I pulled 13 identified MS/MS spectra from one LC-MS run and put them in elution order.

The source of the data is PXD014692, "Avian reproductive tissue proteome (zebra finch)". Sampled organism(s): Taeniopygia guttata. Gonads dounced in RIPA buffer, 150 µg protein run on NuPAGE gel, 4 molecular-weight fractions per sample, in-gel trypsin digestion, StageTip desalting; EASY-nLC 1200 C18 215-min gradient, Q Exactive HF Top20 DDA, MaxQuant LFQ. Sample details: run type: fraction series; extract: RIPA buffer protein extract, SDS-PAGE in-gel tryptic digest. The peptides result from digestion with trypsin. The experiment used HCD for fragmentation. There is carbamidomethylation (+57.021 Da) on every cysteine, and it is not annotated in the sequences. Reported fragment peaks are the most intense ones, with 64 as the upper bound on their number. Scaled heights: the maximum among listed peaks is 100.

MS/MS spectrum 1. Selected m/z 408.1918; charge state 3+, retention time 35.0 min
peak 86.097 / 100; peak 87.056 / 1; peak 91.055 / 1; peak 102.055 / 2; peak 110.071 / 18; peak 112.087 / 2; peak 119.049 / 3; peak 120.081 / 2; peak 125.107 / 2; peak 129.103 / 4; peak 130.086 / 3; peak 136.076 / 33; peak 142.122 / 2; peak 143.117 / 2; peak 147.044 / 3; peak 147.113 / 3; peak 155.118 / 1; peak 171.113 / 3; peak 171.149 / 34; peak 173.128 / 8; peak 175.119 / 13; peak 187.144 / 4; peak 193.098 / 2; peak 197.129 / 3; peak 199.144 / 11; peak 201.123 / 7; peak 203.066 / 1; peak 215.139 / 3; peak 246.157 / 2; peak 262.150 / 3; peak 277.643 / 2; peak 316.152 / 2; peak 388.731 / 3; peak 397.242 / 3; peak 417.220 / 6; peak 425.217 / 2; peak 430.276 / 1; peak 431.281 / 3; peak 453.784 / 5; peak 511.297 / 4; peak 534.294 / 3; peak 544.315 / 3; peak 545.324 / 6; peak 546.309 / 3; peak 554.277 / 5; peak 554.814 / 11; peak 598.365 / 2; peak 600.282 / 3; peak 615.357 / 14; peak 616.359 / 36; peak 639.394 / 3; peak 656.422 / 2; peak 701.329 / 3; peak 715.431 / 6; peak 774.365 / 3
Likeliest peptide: YGDLGYHGNAR - 0.99
PTMs: none; Calculated monoisotopic mass: 1221.5527 Da; Precursor error: +0.7 ppm; Share of listed intensity explained: 47%; Neutral mass: 1221.554 Da
Identified fragments:
175.119  y1+
246.157  y2+
417.220  y4+
554.277  y5+
277.643  y5++
774.365  y7+
193.098  a2+
143.117  internal LG-CO
171.113  internal LG
86.097  Imm-L/I
87.056  Imm-N
110.071  Imm-H
112.087  Imm-R-NH3
136.076  Imm-Y

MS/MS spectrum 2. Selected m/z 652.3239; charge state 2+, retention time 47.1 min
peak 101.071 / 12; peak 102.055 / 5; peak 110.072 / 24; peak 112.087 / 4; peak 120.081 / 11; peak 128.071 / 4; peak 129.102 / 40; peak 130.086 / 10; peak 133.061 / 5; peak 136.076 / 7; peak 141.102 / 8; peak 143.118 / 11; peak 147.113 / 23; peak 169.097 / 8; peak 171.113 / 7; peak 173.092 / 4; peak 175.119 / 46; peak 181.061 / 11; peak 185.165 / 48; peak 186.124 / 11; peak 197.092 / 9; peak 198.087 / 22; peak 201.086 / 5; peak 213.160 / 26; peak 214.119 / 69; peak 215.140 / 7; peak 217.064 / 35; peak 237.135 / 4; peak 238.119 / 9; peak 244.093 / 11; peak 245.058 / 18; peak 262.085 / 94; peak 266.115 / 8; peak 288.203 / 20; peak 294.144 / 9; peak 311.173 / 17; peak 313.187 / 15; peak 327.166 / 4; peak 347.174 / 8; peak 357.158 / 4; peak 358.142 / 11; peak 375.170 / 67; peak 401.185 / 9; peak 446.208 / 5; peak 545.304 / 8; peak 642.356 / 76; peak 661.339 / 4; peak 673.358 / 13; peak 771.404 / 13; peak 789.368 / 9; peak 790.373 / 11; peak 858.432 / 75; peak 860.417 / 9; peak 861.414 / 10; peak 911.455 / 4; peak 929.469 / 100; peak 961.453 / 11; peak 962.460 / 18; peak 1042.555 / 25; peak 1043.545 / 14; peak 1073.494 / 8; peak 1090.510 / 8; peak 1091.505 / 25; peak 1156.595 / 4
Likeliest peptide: M[+15.9949]NLASEPQEIR - 0.90
PTMs: oxidation on M1; Calculated monoisotopic mass: 1302.6238 Da; Precursor error: +7.2 ppm; Share of listed intensity explained: 52%; Neutral mass: 1302.633 Da
Identified fragments:
175.119  y1+
288.203  y2+
545.304  y4+
642.356  y5+
771.404  y6+
858.432  y7+
929.469  y8+
1042.555  y9+
1156.595  y10+
262.085  b2+
375.170  b3+
446.208  b4+
911.455  y8-H2O+
198.087  b2-CH4SO+
245.058  b2-NH3+
311.173  b3-CH4SO+
357.158  b3-H2O+
358.142  b3-NH3+
347.174  a3+
101.071  Imm-Q
102.055  Imm-E
112.087  Imm-R-NH3

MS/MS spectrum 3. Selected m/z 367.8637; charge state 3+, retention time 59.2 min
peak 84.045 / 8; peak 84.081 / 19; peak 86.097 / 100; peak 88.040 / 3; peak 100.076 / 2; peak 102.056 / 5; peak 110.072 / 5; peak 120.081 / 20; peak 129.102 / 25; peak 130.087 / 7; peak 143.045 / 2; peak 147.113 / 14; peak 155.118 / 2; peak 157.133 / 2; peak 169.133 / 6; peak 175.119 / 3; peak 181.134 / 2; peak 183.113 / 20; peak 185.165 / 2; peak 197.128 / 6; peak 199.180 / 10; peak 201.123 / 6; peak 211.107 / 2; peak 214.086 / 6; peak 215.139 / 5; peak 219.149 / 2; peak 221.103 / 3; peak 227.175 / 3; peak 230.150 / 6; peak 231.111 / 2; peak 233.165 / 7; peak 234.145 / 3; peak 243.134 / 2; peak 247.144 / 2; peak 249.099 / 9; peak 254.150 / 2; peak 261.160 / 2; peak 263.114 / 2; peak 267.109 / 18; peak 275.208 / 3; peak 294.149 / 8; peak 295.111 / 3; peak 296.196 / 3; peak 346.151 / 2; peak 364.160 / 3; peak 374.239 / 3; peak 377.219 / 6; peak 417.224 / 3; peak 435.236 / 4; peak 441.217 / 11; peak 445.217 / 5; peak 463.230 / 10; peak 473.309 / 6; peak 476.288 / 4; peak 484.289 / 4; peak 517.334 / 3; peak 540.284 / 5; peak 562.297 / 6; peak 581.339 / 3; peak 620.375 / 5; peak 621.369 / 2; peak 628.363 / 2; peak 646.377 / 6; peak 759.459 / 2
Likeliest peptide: EHPVVVFM[+15.9949]K - 0.99
PTMs: oxidation on M8; Calculated monoisotopic mass: 1100.5689 Da; Precursor error: +0.4 ppm; Share of listed intensity explained: 44%; Neutral mass: 1100.569 Da
Identified fragments:
147.113  y1+
294.149  y2+
441.217  y3+
540.284  y4+
267.109  b2+
364.160  b3+
463.230  b4+
562.297  b5+
129.102  y1-H2O+
130.087  y1-NH3+
230.150  y2-CH4SO+
377.219  y3-CH4SO+
476.288  y4-CH4SO+
249.099  b2-H2O+
346.151  b3-H2O+
445.217  b4-H2O+
102.056  a1+
435.236  a4+
296.196  internal PVV
84.045  Imm-E-H2O
84.081  Imm-K-NH3
110.072  Imm-H
120.081  Imm-F

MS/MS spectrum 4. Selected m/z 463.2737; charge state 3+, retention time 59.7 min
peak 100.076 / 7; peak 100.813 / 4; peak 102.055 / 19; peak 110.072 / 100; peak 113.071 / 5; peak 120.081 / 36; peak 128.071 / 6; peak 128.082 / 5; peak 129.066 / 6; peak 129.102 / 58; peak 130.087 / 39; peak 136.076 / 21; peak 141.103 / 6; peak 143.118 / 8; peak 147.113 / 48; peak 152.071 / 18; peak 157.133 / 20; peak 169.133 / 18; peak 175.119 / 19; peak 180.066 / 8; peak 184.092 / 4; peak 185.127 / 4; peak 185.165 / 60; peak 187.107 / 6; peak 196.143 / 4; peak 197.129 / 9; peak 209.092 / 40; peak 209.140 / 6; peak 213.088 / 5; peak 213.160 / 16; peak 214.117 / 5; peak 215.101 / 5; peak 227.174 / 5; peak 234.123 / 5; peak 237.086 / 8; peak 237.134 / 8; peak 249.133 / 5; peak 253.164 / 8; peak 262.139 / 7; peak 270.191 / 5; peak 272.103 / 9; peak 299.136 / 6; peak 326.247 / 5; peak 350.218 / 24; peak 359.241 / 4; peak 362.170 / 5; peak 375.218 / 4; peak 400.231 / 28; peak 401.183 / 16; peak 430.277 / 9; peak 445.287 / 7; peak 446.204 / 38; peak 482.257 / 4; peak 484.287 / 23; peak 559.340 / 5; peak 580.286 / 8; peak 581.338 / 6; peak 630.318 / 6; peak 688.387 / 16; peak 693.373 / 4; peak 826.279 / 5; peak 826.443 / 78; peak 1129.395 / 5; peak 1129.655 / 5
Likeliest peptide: VLLVHPVTEPGAR - 0.99
PTMs: none; Calculated monoisotopic mass: 1386.7983 Da; Precursor error: +0.7 ppm; Share of listed intensity explained: 37%; Neutral mass: 1386.799 Da
Identified fragments:
175.119  y1+
400.231  y4+
630.318  y6+
826.443  y8+
482.257  y9++
213.160  b2+
326.247  b3+
430.277  b8++
185.165  a2+
350.218  internal LVH
102.055  Imm-E
110.072  Imm-H

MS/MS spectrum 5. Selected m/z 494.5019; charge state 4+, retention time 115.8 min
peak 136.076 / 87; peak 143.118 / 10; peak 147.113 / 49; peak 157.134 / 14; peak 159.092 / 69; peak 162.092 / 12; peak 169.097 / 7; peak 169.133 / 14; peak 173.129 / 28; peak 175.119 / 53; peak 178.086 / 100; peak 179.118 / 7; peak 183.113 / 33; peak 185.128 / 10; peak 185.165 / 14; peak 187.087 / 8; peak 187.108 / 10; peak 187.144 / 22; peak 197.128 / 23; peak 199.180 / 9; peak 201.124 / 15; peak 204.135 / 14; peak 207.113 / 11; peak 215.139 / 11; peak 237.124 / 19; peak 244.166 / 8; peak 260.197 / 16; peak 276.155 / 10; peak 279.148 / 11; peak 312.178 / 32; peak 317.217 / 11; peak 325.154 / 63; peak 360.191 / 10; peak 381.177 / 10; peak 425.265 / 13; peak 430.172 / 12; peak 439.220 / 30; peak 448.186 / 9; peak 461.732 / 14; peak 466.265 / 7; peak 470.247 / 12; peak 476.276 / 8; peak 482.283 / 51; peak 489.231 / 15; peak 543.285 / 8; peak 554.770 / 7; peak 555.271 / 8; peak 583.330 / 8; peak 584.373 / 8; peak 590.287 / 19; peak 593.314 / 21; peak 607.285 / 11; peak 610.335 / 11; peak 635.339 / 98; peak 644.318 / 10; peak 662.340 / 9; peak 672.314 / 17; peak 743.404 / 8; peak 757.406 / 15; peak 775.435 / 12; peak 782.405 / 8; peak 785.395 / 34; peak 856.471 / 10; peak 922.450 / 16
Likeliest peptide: AERPSMLHWAWQGLHR - 0.99
PTMs: none; Calculated monoisotopic mass: 1973.9795 Da; Precursor error: -0.5 ppm; Share of listed intensity explained: 29%; Neutral mass: 1973.978 Da
Identified fragments:
175.119  y1+
312.178  y2+
425.265  y3+
482.283  y4+
610.335  y5+
672.314  b6+
785.395  b7+
922.450  b8+
461.732  b8++
554.770  b9++
590.287  b10++
555.271  b14+++
593.314  y5-NH3+
644.318  a6+
757.406  a7+
159.092  Imm-W

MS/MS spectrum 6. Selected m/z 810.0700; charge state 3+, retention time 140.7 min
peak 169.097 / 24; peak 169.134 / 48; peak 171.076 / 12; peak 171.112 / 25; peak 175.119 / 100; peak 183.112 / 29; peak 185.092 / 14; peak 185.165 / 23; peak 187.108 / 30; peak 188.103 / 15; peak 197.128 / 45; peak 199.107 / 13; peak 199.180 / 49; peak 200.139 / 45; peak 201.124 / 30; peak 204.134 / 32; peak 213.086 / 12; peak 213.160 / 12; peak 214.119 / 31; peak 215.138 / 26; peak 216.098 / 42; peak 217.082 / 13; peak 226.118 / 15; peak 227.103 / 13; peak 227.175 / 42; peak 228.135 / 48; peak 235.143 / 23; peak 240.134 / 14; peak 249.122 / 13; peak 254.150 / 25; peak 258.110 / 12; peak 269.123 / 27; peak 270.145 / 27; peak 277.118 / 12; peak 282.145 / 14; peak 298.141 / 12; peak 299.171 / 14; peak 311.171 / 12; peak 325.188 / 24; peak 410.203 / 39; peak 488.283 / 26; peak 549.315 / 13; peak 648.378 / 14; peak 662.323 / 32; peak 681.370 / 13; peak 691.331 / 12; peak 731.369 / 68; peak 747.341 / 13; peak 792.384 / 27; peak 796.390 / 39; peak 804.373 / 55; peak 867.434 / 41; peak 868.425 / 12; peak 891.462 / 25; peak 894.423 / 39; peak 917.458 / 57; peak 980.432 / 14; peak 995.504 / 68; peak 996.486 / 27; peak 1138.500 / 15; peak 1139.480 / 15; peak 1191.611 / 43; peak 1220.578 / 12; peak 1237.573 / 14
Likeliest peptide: IEDGHLNNSLGSPVQADVYFPR - 0.90
PTMs: none; Calculated monoisotopic mass: 2427.1819 Da; Precursor error: +2.6 ppm; Share of listed intensity explained: 24%; Neutral mass: 2427.188 Da
Identified fragments:
175.119  y1+
681.370  y5+
796.390  y6+
867.434  y7+
995.504  y8+
1191.611  y10+
980.432  b9+
1237.573  b12+
996.486  b19-H2O++
215.138  a2+
299.171  internal VQA
325.188  internal PVQ

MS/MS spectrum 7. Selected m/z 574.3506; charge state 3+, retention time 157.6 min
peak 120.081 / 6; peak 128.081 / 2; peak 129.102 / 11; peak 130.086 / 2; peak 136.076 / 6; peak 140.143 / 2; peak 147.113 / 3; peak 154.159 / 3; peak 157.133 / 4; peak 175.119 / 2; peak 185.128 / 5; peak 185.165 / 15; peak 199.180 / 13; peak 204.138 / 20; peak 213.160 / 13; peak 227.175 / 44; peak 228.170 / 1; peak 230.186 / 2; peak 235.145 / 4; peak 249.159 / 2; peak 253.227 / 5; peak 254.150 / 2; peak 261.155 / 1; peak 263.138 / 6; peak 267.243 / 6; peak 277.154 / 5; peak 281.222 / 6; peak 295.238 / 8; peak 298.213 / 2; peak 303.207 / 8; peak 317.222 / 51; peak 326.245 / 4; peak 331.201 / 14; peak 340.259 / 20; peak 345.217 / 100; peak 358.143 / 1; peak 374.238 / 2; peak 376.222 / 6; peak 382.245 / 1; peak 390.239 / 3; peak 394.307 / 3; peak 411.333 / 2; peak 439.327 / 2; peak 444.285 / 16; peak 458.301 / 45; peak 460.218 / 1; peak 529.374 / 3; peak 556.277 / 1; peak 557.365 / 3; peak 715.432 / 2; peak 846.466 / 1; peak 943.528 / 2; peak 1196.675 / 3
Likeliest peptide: IAIVKPGVPMEIVLNK - 0.90
PTMs: none; Calculated monoisotopic mass: 1720.0321 Da; Precursor error: -1.2 ppm; Share of listed intensity explained: 9%; Neutral mass: 1720.030 Da
Identified fragments:
147.113  y1+
261.155  y2+
374.238  y3+
715.432  y6+
846.466  y7+
943.528  y8+
1196.675  y11+
185.128  b2+
298.213  b3+
129.102  y1-H2O+
130.086  y1-NH3+
303.207  b6-NH3++
157.133  a2+

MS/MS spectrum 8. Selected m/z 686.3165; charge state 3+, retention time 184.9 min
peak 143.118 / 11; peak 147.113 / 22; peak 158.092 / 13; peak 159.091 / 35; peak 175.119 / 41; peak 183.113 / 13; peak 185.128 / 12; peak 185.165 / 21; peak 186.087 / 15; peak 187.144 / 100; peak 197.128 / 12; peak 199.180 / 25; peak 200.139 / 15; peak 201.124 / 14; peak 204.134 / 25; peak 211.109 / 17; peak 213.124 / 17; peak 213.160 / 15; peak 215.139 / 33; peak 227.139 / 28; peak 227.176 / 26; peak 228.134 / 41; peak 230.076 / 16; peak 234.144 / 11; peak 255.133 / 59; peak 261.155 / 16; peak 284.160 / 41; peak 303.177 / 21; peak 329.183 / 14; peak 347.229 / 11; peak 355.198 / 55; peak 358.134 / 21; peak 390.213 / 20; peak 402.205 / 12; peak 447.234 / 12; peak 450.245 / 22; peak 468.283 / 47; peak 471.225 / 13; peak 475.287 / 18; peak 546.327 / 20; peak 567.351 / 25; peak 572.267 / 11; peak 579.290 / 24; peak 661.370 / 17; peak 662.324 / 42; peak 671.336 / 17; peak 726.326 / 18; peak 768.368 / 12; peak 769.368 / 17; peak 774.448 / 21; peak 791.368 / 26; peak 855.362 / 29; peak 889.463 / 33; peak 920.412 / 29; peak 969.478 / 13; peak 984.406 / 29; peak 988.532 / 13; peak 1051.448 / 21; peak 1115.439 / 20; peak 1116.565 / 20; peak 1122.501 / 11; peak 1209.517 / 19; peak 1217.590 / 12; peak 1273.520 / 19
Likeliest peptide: TLNAGDVLSAMEEM[+15.9949]EFQR - 0.99
PTMs: oxidation on M14; Calculated monoisotopic mass: 2055.9241 Da; Precursor error: +1.7 ppm; Share of listed intensity explained: 39%; Neutral mass: 2055.928 Da
Identified fragments:
175.119  y1+
303.177  y2+
450.245  y3+
579.290  y4+
726.326  y5+
855.362  y6+
984.406  y7+
1115.439  y8+
1273.520  y10+
215.139  b2+
329.183  b3+
572.267  b6+
671.336  b7+
158.092  y1-NH3+
662.324  y5-CH4SO+
791.368  y6-CH4SO+
920.412  y7-CH4SO+
1051.448  y8-CH4SO+
1209.517  y10-CH4SO+
197.128  b2-H2O+
187.144  a2+
358.134  internal NAGD

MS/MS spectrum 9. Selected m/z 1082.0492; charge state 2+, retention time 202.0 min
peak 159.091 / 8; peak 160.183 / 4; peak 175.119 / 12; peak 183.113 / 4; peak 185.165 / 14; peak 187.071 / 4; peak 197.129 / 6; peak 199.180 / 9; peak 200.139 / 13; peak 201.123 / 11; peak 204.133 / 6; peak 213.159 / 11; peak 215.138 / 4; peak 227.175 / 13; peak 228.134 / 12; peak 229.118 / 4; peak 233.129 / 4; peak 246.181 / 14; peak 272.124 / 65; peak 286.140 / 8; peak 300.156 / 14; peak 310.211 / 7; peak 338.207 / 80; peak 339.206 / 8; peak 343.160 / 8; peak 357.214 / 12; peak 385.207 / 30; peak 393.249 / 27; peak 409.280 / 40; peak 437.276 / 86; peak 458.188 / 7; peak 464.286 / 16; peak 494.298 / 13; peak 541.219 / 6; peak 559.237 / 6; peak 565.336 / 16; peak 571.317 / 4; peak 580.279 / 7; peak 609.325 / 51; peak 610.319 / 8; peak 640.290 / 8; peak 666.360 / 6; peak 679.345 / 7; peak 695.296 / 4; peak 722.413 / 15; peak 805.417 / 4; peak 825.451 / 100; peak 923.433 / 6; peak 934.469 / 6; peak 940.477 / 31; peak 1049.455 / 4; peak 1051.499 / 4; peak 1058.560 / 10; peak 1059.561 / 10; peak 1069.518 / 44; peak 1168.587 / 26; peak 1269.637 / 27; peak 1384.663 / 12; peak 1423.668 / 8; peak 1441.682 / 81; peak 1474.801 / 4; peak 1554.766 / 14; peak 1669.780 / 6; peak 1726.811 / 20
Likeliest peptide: [-17.0265]-QILVGDIGDTVEDPYTAFVK - 0.99
PTMs: cyclisation to pyroglutamate on the N-terminus; Calculated monoisotopic mass: 2162.0783 Da; Precursor error: +2.6 ppm; Share of listed intensity explained: 83%; Neutral mass: 2162.084 Da
Identified fragments:
246.181  y2+
393.249  y3+
464.286  y4+
565.336  y5+
825.451  y7+
940.477  y8+
1069.518  y9+
1168.587  y10+
1269.637  y11+
1384.663  y12+
1441.682  y13+
1554.766  y14+
1669.780  y15+
1726.811  y16+
338.207  b3+
437.276  b4+
494.298  b5+
609.325  b6+
722.413  b7+
1051.499  y9-H2O+
1423.668  y13-H2O+
197.129  a2+
310.211  a3+
409.280  a4+
183.113  internal TV-H2O
185.165  internal LV-CO
199.180  internal IL-CO
201.123  internal TV
213.159  internal LV
227.175  internal IL
229.118  internal DI
272.124  internal VGD
286.140  internal GDI
343.160  internal GDIG
385.207  internal LVGD
580.279  internal PYTAF
679.345  internal PYTAFV

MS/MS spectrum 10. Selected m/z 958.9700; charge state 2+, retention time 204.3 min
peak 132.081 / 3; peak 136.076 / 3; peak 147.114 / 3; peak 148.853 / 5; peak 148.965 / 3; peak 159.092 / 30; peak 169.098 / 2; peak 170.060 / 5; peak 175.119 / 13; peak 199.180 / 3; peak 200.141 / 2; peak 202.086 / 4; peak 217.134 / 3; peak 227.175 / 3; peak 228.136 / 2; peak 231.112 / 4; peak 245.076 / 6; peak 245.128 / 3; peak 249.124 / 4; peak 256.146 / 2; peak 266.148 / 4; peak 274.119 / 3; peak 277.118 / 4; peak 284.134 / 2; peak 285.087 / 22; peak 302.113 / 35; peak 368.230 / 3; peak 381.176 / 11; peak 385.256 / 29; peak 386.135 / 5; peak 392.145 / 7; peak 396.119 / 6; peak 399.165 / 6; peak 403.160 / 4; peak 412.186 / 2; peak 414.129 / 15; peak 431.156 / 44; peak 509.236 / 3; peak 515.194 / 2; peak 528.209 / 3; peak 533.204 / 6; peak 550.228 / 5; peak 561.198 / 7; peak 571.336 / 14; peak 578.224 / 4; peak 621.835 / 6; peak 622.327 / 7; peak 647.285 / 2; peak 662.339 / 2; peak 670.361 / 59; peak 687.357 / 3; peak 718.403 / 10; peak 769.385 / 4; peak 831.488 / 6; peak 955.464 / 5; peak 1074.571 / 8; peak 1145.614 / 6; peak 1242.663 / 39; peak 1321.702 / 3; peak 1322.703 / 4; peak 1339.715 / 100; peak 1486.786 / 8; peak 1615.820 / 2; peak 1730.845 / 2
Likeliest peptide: WDEFPPADQLFWPLR - 0.99
PTMs: none; Calculated monoisotopic mass: 1915.9257 Da; Precursor error: -0.1 ppm; Share of listed intensity explained: 77%; Neutral mass: 1915.925 Da
Identified fragments:
175.119  y1+
385.256  y3+
571.336  y4+
718.403  y5+
831.488  y6+
1074.571  y8+
1145.614  y9+
1242.663  y10+
621.835  y10++
1339.715  y11+
670.361  y11++
1486.786  y12+
1615.820  y13+
1730.845  y14+
302.113  b2+
431.156  b3+
578.224  b4+
368.230  y3-NH3+
1321.702  y11-H2O+
274.119  a2+
403.160  a3+
550.228  a4+
169.098  internal PA
217.134  internal FP-CO
245.076  internal DE
245.128  internal FP
249.124  internal EF-CO
266.148  internal PPA
277.118  internal EF
381.176  internal PPAD
392.145  internal DEF
509.236  internal PPADQ
159.092  Imm-W
1322.703  y11-H2O+ isotope

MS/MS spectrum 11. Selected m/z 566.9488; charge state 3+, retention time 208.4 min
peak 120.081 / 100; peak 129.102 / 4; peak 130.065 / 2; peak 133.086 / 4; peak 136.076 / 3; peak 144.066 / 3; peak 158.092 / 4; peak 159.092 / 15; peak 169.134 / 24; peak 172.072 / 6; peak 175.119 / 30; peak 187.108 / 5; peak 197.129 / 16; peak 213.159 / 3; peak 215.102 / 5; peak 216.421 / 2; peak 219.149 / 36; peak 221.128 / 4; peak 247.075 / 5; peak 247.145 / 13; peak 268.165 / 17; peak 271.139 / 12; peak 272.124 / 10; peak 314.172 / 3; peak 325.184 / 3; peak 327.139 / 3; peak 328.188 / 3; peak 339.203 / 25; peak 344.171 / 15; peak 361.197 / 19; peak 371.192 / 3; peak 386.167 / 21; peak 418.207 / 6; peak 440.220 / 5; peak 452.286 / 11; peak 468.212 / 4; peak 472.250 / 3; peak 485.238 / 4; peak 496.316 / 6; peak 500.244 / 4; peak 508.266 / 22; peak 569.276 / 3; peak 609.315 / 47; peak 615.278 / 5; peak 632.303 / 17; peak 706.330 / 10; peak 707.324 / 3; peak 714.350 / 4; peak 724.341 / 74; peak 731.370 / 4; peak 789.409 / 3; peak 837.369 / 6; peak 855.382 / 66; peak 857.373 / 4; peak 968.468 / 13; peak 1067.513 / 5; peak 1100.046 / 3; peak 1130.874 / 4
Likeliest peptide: FVNGVDVLMDTFWR - 0.99
PTMs: none; Calculated monoisotopic mass: 1697.8236 Da; Precursor error: +0.6 ppm; Share of listed intensity explained: 77%; Neutral mass: 1697.825 Da
Identified fragments:
175.119  y1+
361.197  y2+
508.266  y3+
609.315  y4+
724.341  y5+
855.382  y6+
968.468  y7+
247.145  b2+
418.207  b4+
632.303  b6+
731.370  b7+
158.092  y1-NH3+
344.171  y2-NH3+
706.330  y5-H2O+
837.369  y6-H2O+
615.278  b6-NH3+
714.350  b7-NH3+
219.149  a2+
172.072  internal NG
187.108  internal VD-CO
213.159  internal VL
215.102  internal VD
247.075  internal MD
271.139  internal VNG
272.124  internal GVD
314.172  internal VDV
328.188  internal DVL
371.192  internal GVDV
386.167  internal NGVD
120.081  Imm-F
159.092  Imm-W

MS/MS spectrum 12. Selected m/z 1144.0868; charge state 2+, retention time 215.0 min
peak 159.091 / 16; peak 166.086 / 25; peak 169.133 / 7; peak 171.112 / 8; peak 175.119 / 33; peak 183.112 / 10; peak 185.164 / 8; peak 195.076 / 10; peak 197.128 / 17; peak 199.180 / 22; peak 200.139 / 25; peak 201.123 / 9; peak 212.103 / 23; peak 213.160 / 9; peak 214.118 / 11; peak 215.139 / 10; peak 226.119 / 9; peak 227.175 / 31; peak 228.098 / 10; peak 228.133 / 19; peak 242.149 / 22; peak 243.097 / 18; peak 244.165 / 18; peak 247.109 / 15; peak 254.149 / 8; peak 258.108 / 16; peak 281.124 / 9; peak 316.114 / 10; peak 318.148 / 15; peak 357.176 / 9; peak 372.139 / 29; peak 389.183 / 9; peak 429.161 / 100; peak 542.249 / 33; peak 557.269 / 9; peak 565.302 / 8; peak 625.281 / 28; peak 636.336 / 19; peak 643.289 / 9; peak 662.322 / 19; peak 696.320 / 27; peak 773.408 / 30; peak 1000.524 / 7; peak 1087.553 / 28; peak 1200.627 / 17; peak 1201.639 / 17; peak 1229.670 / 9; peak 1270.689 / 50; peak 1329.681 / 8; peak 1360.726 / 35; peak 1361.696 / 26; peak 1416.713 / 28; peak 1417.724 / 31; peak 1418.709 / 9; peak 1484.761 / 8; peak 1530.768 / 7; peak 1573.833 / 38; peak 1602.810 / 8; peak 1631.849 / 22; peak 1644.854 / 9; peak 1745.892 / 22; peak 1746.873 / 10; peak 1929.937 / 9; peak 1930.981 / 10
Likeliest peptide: [+42.0106]-AEEGITAGGVMDVNTALQEVLK - 0.90
PTMs: acetylation on the N-terminus; Calculated monoisotopic mass: 2286.1413 Da; Precursor error: +7.7 ppm; Share of listed intensity explained: 35%; Neutral mass: 2286.159 Da
Identified fragments:
1229.670  y11+
1360.726  y12+
1573.833  y15+
1644.854  y16+
1745.892  y17+
1087.553  y21++
243.097  b2+
372.139  b3+
429.161  b4+
542.249  b5+
643.289  b6+
625.281  b6-H2O+
696.320  b7-H2O+
214.118  internal GGV
316.114  internal EEG
357.176  internal QEV

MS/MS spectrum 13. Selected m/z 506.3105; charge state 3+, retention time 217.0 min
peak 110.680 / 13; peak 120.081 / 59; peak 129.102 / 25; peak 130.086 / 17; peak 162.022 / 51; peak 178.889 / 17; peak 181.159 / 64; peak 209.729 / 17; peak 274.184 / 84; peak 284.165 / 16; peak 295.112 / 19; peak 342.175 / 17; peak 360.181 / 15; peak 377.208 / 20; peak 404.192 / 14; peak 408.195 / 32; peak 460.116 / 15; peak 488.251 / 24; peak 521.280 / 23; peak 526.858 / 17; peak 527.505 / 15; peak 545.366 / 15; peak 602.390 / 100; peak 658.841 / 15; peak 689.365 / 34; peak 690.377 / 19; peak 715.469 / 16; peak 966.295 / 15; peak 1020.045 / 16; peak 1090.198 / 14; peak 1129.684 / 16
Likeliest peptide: FM[+15.9949]LLPALLGALTLK - 0.99
PTMs: oxidation on M2; Calculated monoisotopic mass: 1515.9099 Da; Precursor error: -0.1 ppm; Share of listed intensity explained: 41%; Neutral mass: 1515.910 Da
Identified fragments:
545.366  y5+
602.390  y6+
715.469  y7+
295.112  b2+
408.195  b3+
521.280  b4+
689.365  b6+
129.102  y1-H2O+
130.086  y1-NH3+
120.081  Imm-F